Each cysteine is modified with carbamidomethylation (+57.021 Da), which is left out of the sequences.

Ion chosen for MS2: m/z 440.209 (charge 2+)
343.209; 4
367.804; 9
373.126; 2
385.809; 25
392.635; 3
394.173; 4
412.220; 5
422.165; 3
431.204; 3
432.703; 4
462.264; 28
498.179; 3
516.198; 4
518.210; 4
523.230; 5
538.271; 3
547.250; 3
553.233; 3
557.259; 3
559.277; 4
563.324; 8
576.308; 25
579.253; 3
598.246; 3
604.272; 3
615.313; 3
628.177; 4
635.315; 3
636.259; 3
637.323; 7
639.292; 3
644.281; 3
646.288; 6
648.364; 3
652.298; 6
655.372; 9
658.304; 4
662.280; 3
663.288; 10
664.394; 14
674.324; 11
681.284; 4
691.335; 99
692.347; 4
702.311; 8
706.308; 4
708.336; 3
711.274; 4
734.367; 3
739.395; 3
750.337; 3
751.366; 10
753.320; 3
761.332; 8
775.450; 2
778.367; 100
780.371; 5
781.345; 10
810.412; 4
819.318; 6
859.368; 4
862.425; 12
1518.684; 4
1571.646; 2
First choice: TSDNPFAK
Reliability: 0.99
PTMs: none | Matched intensity: 49% | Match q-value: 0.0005 | From protein: NAD(P)-binding domain-containing protein (PDIGIT_LOCUS2380, A0A9W4XI38) | Protein positions: 115-122 | Organism: Periconia digitata | Order not fixed by the main ion series: P5-F6, A7-K8
Labelled peaks:
* 431.204 = parent-H2O^2
* 462.264 = y4
* 498.179 = b5-NH3
* 559.277 = y5-NH3
* 576.308 = y5
* 662.280 = b6
* 691.335 = y6
* 761.332 = y7-NH3
* 778.367 = y7

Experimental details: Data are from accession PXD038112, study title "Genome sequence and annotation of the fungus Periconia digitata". The sample was taken from Periconia digitata. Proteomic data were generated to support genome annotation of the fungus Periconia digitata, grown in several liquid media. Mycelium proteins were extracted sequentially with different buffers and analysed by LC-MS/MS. The sample: strain: Y3 (CNCM I-4278); material: mycelium. The peptides come from proteins digested with trypsin. Recorded on timsTOF Pro.